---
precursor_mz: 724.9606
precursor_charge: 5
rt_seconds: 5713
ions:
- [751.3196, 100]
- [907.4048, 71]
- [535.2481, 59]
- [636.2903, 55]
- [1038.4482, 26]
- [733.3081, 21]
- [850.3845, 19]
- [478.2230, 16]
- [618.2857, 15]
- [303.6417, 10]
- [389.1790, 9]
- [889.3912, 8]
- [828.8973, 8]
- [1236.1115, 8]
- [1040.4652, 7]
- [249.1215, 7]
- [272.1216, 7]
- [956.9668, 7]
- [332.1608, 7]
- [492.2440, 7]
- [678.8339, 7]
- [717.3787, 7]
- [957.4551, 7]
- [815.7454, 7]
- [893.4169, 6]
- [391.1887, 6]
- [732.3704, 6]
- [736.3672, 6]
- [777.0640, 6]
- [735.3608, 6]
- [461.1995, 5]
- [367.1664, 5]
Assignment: TFKDYGTGSGKDVIADEKPFSILLMGVDTGSSER
Estimated confidence: 0.90
Calculated mass: 3619.7716 Da | Precursor error: -1.4 ppm | From protein: Biofilm regulatory protein A (brpA, Q8DVR0)
Explained peaks:
391.1887: y3+
478.2230: y4+
535.2481: y5+
636.2903: y6+
751.3196: y7+
850.3845: y8+
907.4048: y9+
1038.4482: y10+
249.1215: b2+
492.2440: b4+
735.3608: b14++
956.9668: b18++
461.1995: y4-NH3+
618.2857: y6-H2O+
733.3081: y7-H2O+
889.3912: y9-H2O+
272.1216: int. GVD
332.1608: int. PFS

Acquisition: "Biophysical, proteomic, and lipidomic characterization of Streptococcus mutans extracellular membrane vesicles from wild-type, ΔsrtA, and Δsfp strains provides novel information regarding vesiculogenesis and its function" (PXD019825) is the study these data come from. Organism of origin: Streptococcus mutans serotype C. The sample: material: cytoplasmic membrane; medium: Terleckyj defined medium; genotype: sfp deletion. The proteins had been digested by trypsin. These spectra were measured on Q Exactive HF.